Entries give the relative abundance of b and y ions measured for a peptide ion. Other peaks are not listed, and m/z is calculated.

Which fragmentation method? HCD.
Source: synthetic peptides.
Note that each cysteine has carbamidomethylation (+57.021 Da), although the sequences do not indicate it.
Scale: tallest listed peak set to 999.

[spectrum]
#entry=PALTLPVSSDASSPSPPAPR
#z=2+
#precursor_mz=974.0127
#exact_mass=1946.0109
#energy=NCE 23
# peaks
169.10 107 [b2]; 175.12 18 [y1]; 272.17 59 [y2]; 282.18 200 [b3]; 383.23 323 [b4];
496.31 627 [b5]; 537.31 96 [y5]; 593.37 29 [b6]; 624.35 16 [y6]; 692.43 55 [b7];
721.40 130 [y7]; 726.36 131 [y15(2+)]; 779.47 40 [b8]; 782.90 50 [y16(2+)]; 808.43 58 [y8];
889.97 33 [y18(2+)]; 895.46 50 [y9]; 966.50 67 [y10]; 981.53 22 [b10]; 1052.56 17 [b11];
1081.53 45 [y11]; 1139.59 28 [b12]; 1168.56 69 [y12]; 1226.63 43 [b13]; 1255.59 119 [y13];
1354.66 23 [y14]; 1410.71 32 [b15]; 1451.71 999 [y15]; 1564.80 57 [y16]; 1665.84 38 [y17]

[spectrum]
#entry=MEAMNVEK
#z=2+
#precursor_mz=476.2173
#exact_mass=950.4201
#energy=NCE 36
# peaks
147.11 393 [y1]; 261.09 725 [b2]; 276.16 599 [y2]; 332.13 321 [b3]; 375.22 456 [y3];
463.17 16 [b4]; 489.27 533 [y4]; 577.21 17 [b5]; 620.31 351 [y5]; 691.34 999 [y6];
820.39 475 [y7]

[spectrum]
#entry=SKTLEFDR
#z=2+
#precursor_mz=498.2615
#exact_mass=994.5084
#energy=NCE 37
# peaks
175.12 476 [y1]; 216.13 434 [b2]; 290.15 38 [y2]; 317.18 93 [b3]; 340.17 3 [y5(2+)];
430.27 10 [b4]; 437.21 253 [y3]; 454.75 33 [y7(2+)]; 559.31 4 [b5]; 566.26 284 [y4];
679.34 434 [y5]; 780.39 999 [y6]; 908.48 5 [y7]

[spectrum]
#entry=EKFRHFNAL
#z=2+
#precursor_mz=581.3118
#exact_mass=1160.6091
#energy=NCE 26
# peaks
132.10 65 [y1]; 203.14 97 [y2]; 317.18 106 [y3]; 480.25 656 [b7(2+)]; 515.76 999 [b8(2+)];
516.79 201 [y8(2+)]; 601.31 96 [y5]; 698.37 171 [b5]; 757.41 126 [y6]; 845.44 204 [b6];
904.48 425 [y7]

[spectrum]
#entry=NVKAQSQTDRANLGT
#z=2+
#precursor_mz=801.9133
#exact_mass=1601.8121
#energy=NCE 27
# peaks
120.07 4 [y1]; 177.09 12 [y2]; 214.12 231 [b2]; 290.17 14 [y3]; 342.21 91 [b3];
404.21 16 [y4]; 413.25 292 [b4]; 475.25 9 [y5]; 541.31 152 [b5]; 564.79 23 [b10(2+)];
600.31 53 [b11(2+)]; 628.34 45 [b6]; 631.35 164 [y6]; 657.33 311 [b12(2+)]; 695.36 999 [y13(2+)];
713.87 491 [b13(2+)]; 742.38 277 [b14(2+)]; 744.89 121 [y14(2+)]; 746.38 67 [y7]; 756.40 29 [b7];
847.43 127 [y8]; 857.45 18 [b8]; 972.47 81 [b9]; 975.49 103 [y9]; 1062.52 339 [y10];
1128.58 37 [b10]; 1190.58 311 [y11]; 1199.61 52 [b11]; 1261.61 631 [y12]; 1313.66 25 [b12];
1389.71 153 [y13]

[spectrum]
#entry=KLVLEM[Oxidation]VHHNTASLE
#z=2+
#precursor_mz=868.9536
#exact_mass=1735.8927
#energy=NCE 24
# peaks
148.06 32 [y1]; 261.14 71 [y2]; 341.25 123 [b3]; 454.34 100 [b4]; 583.38 73 [b5];
609.33 111 [b10(2+)]; 659.85 236 [b11(2+)]; 695.37 733 [b12(2+)]; 738.89 720 [b13(2+)]; 748.36 199 [y13(2+)];
771.36 201 [y7]; 795.43 999 [b14(2+)]; 804.91 205 [y14(2+)]; 829.49 113 [b7]; 908.42 163 [y8];
966.54 156 [b8]; 1007.49 63 [y9]; 1103.60 150 [b9]; 1217.65 69 [b10]; 1283.57 46 [y11];
1396.65 125 [y12]